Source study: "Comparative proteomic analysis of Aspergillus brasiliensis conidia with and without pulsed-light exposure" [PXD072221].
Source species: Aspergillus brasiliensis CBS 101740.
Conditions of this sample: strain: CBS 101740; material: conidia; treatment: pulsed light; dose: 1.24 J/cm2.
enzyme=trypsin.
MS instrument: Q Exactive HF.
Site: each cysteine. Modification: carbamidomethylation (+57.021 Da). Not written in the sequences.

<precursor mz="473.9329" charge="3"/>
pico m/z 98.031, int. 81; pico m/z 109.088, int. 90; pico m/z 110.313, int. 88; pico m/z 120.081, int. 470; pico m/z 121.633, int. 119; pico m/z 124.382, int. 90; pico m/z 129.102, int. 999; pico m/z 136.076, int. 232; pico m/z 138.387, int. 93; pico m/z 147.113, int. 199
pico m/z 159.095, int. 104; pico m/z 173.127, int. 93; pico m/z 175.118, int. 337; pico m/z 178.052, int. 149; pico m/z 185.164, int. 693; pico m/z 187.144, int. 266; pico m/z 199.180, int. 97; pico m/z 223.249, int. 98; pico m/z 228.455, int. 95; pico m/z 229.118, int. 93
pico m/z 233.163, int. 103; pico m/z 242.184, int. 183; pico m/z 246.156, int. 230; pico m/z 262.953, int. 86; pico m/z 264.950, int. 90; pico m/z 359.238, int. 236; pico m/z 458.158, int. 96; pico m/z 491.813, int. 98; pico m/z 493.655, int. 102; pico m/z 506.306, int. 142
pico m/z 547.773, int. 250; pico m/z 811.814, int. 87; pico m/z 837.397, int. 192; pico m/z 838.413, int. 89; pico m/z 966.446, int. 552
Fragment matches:
120.081	imm. F
175.118	y1
185.164	a2
242.184	int LK
246.156	y2
359.238	y3
506.306	y4
547.773	y9++
837.397	y7
966.446	y8
Peptide call: VILKESDEFIAR [99%]
Molecular formula: C64H106N16O20
Monoisotopic mass: 1418.7769 Da
Error: -0.0 ppm
Protein's organism: Aspergillus brasiliensis
Observed mass: 1418.777 Da